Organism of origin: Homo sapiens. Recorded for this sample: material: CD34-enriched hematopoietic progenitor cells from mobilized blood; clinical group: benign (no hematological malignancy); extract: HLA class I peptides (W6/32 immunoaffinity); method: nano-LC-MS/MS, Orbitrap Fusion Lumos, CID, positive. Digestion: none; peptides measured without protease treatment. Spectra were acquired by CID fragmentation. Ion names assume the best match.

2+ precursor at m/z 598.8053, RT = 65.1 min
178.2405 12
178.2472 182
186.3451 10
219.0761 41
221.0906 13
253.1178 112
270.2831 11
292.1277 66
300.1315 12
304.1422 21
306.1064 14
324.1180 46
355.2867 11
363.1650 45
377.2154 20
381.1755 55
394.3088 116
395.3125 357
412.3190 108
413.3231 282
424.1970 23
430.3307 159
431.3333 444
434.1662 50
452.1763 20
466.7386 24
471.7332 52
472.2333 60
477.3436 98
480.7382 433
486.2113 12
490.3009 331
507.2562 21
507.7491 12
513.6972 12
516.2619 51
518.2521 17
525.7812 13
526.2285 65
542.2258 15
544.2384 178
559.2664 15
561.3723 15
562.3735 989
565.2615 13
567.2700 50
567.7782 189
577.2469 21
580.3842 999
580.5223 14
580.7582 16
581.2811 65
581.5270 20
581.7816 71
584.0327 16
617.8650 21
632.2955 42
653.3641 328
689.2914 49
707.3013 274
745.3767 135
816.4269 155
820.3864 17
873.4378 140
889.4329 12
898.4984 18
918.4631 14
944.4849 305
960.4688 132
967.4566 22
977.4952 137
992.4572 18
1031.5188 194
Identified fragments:
y2 +SF 253.1178
y3 +Q 381.1755
y4 +Y 544.2384
y5 +Y 707.3013
y6 +I 820.3864
y7 +F 967.4566
b3 +KTF 377.2154
b4 +I 490.3009
b5 +Y 653.3641
b6 +Y 816.4269
b7 +Q 944.4849
b8 +S 1031.5188
b8^2 516.2619
y3-H2O 363.1650
y4-H2O 526.2285
y5-H2O 689.2914
b8-H2O^2 507.2562
b8-NH3^2 507.7491
int(YYQS) 542.2258
Proposed sequence: KTFIYYQSF, probability 99%
Modified residues: none
Formula: C60H81N11O15
Calculated monoisotopic mass: 1195.5914 Da
Mass error: +3.9 ppm
Explained intensity: 28%
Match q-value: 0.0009
Taxon: Homo sapiens
Order not fixed by the main ion series: K1-T2